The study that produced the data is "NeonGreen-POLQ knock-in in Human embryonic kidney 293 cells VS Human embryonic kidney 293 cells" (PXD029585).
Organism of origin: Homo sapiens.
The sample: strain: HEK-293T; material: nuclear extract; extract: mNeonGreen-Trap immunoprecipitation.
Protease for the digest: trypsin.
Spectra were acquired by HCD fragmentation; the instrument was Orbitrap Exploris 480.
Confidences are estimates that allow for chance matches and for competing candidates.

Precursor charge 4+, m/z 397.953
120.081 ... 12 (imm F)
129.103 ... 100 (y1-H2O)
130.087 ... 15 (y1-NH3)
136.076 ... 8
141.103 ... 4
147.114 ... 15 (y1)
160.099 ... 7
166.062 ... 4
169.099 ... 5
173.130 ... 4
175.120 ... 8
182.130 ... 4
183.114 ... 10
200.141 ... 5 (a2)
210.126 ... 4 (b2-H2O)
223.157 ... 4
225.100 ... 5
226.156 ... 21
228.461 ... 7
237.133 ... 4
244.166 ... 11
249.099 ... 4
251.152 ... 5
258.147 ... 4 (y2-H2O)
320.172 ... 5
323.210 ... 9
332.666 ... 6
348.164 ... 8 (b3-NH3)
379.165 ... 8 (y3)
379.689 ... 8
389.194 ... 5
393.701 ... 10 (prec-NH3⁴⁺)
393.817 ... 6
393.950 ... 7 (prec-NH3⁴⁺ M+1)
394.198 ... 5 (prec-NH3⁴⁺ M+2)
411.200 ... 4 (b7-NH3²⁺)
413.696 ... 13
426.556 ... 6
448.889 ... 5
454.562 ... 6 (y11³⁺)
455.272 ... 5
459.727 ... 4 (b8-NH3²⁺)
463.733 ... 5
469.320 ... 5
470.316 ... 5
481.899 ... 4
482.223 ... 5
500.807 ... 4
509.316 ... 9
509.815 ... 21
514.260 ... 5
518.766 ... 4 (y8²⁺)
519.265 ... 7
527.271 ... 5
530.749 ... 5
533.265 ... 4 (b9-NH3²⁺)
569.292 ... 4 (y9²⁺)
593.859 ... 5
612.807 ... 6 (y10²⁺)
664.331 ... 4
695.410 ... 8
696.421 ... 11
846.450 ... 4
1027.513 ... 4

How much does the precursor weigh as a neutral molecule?
The expression (m/z − 1.00728) × 4 evaluates to 1587.783 Da.

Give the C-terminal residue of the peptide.
K = lysine.

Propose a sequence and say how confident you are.
QVHSTERPFKCEK
Est. probability: 99%
Also possible: none

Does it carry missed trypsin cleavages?
The chain stayed uncut after K10, which makes 1.

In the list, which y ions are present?
y1, y3, y8, y9, y10 and y11.

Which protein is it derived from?
Myc-associated zinc finger protein (MAZ, P56270), residues 358 to 370.

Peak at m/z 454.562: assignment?
m/z 454.562 represents y11³⁺, namely the last 11 residues (HSTERPFKCEK), charge 3+.